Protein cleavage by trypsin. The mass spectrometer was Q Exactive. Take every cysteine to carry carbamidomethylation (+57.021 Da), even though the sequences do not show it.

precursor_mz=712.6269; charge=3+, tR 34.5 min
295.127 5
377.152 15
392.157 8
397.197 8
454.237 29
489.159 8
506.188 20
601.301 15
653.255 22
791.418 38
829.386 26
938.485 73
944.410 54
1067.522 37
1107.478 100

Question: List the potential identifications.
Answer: FNDEFM[Oxidation]TQYDNNFGYSK
How sure: 0.99
Could also be: none found

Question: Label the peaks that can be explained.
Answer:
b3 377.15
y4 454.24
b4-NH3 489.16
b4 506.19
y5 601.30
b5 653.26
y7 829.39
y8 944.41
y9 1107.48

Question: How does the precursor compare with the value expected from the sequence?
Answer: Taking 712.6266 as the calculated m/z, the error equals +0.5 ppm.

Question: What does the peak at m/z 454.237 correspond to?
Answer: That's y4 at m/z 454.237, in other words the last 4 residues (GYSK), charge 1+.

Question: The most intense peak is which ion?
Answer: The signal at m/z 1107.478 corresponds to y9, namely the last 9 residues (YDNNFGYSK), charge 1+.

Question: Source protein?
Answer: Glutamate--glyoxylate aminotransferase 1 (GGAT1, Q9LR30), residues 464 to 480.